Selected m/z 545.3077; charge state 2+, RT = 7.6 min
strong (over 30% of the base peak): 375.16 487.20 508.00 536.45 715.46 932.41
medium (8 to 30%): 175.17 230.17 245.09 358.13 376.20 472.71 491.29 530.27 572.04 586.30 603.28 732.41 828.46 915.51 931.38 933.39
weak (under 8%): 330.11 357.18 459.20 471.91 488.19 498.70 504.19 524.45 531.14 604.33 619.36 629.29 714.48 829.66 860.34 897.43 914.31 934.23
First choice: [+229.1629]-QEVEISR [0.98]
PTMs: a TMT 6/10/11-plex tag on the N-terminus
Molecular formula: C43[13C]4H81N12[15N]O16
Matched intensity: 58%
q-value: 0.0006
Protein match: Ubiquitin carboxyl-terminal hydrolase 10 (USP10, Q14694)
Position in protein: 665-671
Species: Homo sapiens
Observed mass: 1088.601 Da
Assignments:
175.17	y1
245.09	y2-17
330.11	a1
357.18	y3-18
358.13	b1
375.16	y3
459.20	a2
487.20	b2
488.19	b2 iso1
504.19	y4
536.45	precursor-18^2
586.30	b3
603.28	y5
604.33	y5 iso1
714.48	y6-18
715.46	b4
732.41	y6
828.46	b5
897.43	b6-18
915.51	b6

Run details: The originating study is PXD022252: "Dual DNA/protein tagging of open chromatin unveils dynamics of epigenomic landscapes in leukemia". The sample was obtained from Homo sapiens. Conditions of this sample: material: nuclear lysate; extract: streptavidin enrichment of biotin-tagged chromatin proteins. The digestion used trypsin. The spectra come from LTQ Orbitrap, and fragmentation was by CID. The fragment scans are low resolution (about ±0.5 m/z).